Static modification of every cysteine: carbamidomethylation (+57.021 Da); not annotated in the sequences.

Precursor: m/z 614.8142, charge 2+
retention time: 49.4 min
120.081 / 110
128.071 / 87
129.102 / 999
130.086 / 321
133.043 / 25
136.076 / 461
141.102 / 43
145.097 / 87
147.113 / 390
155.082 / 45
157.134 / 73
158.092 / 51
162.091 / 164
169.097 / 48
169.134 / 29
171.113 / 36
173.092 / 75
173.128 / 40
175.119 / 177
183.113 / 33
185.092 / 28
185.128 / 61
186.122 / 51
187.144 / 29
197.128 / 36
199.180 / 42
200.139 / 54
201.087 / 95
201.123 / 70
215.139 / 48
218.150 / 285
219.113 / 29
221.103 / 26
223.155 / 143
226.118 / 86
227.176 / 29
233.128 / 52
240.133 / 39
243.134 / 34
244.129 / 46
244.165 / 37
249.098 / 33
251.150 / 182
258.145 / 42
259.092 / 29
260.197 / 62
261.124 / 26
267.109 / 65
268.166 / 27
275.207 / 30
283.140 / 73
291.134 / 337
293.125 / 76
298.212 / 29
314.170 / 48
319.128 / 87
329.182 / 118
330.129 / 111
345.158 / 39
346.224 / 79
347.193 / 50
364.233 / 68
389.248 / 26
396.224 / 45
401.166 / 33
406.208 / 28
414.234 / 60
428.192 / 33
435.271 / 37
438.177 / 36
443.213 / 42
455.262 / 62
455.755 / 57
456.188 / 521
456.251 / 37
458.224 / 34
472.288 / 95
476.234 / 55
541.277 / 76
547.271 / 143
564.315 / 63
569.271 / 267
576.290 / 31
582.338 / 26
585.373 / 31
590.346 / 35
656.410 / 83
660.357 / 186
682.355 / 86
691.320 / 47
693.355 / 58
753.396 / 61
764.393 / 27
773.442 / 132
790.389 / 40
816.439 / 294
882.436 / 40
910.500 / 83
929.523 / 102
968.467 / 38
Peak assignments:
| m/z | ion |
|---|---|
| 129.102 | y1-H2O |
| 130.086 | y1-NH3 |
| 136.076 | immonium Y |
| 147.113 | y1 |
| 157.134 | int(IA-CO) |
| 162.091 | a1 |
| 173.092 | int(AE-CO) |
| 185.128 | int(IA) |
| 199.180 | int(LI-CO) |
| 200.139 | y2-H2O |
| 201.087 | int(AE) |
| 201.123 | y2-NH3 |
| 218.150 | y2 |
| 223.155 | int(HL-CO) |
| 227.176 | int(LI) |
| 249.098 | int(EH-H2O) |
| 251.150 | int(HL) |
| 259.092 | int(EE) |
| 267.109 | int(EH) |
| 291.134 | a2 |
| 298.212 | int(LIA) |
| 314.170 | int(IAE) |
| 319.128 | b2 |
| 329.182 | y3-H2O |
| 330.129 | int(AEE) |
| 347.193 | y3 |
| 364.233 | int(HLI) |
| 401.166 | int(AEEA) |
| 428.192 | a3 |
| 435.271 | int(HLIA) |
| 438.177 | b3-H2O |
| 443.213 | int(IAEE) |
| 455.755 | y8^2+ |
| 456.188 | b3 |
| 458.224 | y4-H2O |
| 476.234 | y4 |
| 541.277 | a4 |
| 547.271 | y5 |
| 569.271 | b4 |
| 660.357 | y6 |
| 682.355 | b5 |
| 753.396 | b6 |
| 773.442 | y7 |
| 882.436 | b7 |
| 910.500 | y8 |
Call: [Delta:H(2)C(2)]-YEHLIAEEAK
How sure: 0.90
Explained intensity: 68% | Cleavages seen: 8 of 9 | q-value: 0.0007 | Protein match: Oligopeptide/dipeptide ABC transporter, periplasmic peptide-binding protein, putative (TDE_0985, Q73P15) | Protein positions: 36-45 | Taxon: Treponema denticola | Neutral mass: 1227.614 Da | Order not fixed by the main ion series: Y1-E2

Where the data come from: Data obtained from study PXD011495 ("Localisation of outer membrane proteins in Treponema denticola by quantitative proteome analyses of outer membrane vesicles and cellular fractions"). The sample comes from Treponema denticola ATCC 35405. The sample: strain: ATCC 35405. The sample was digested using trypsin. The peptides were measured on Q Exactive.